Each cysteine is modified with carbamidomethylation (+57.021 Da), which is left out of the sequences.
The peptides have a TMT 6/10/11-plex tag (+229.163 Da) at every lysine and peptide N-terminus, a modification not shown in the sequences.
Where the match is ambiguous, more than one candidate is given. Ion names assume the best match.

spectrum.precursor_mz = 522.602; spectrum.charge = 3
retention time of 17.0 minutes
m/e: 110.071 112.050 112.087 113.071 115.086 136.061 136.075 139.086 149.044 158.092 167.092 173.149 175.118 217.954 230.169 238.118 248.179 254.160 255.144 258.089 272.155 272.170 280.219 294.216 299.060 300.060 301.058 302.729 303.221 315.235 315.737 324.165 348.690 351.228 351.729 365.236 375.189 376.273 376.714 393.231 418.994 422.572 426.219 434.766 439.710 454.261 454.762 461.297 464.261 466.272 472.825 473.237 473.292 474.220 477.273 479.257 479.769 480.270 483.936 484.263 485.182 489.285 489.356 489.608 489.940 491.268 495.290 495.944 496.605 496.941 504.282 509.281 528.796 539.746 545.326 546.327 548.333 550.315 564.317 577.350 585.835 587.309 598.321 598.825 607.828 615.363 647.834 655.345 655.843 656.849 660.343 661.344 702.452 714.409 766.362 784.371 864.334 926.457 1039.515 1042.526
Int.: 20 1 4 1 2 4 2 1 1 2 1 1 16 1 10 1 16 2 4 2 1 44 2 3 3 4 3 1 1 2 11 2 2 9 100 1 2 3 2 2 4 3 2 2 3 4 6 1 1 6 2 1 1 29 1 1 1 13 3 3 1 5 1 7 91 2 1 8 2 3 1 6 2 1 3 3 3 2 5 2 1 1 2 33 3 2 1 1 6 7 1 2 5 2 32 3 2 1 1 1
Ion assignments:
y1 175.12
y2 272.17
y7 864.33
b1++ 294.22
b2 702.45
b2++ 351.73
b4++ 480.27
b5++ 528.80
b6++ 564.32
y1-NH3 158.09
y2-H2O 254.16
y2-NH3 255.14
y5-H3PO4 509.28
y7-H3PO4 766.36
b7-H3PO4++ 598.83
p-H3PO4+++ 489.94
int. PC 258.09
R-NH3 immonium 112.09
tag ion 230.17
Possible sequences:
- KDPCPAS[+79.9663]PR | confident
Modifications: phosphorylation on S7; Monoisotopic mass: 1564.7839 Da; Matched intensity: 59%; Cleavages seen: 7 of 8; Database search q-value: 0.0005; Source protein: Amyloid beta precursor protein binding family B member 2 isoform X1 (apbb2b, A0A8N7TDH9); Measured neutral mass: 1564.784 Da; Residues the ladder does not order: P3-C4

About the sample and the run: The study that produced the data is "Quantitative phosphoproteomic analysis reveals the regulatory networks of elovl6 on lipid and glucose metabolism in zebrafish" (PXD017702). The origin of the sample is Danio rerio. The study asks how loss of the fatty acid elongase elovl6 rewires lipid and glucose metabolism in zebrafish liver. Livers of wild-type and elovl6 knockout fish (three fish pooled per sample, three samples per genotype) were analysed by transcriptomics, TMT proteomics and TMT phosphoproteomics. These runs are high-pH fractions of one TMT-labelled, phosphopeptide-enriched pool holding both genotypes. Recorded for this sample: material: liver; extract: IMAC phosphopeptide enrichment; tmt mix: wild type and elovl6 knockout livers. The protease used was trypsin. Fragment spectra were generated by HCD and measured on Q Exactive Plus.